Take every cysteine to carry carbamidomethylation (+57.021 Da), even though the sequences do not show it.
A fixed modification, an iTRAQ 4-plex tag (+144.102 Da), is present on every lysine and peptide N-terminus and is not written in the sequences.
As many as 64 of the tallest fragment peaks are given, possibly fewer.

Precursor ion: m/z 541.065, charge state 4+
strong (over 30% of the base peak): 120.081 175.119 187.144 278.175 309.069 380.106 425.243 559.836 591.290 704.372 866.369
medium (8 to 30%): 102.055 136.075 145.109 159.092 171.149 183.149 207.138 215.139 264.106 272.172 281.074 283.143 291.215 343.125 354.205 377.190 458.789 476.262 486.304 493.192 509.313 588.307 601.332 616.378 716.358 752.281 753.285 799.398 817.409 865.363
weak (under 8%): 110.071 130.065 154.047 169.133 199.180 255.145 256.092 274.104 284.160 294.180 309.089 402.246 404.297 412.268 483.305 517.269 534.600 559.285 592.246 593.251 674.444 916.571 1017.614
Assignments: 175.12: y1 | 674.44: y4 | 402.25: y5²⁺ | 916.57: y6 | 458.79: y6²⁺ | 1017.61: y7 | 509.31: y7²⁺ | 559.84: y8²⁺ | 616.38: y9²⁺ | 486.30: b3 | 601.33: b4 | 716.36: b5 | 817.41: b6 | 799.40: b6-H2O | 102.06: immonium E | 145.11: whole tag
Proposed peptides:
#1 ILDDDTIITTLENLKR, probability 99%
Mods: only the fixed ones; Formula: C89[13C]6H165N23[15N]2O31; Calculated mass: 2160.2245 Da; Bond coverage: 11 of 15; From protein: Cytoplasmic dynein 1 heavy chain 1 (Dync1h1, Q9JHU4); Protein positions: 3758-3773; Precursor neutral mass: 2160.231 Da; Stretches of unproven order: I1-D3, N13-K15

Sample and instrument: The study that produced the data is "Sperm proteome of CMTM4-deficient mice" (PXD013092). Organism of origin: Mus musculus. Sample conditions: material: sperm; itraq mix: Cmtm4 knockout and wild type. The protein sample was treated with trypsin for digestion. Acquisition instrument: Q Exactive.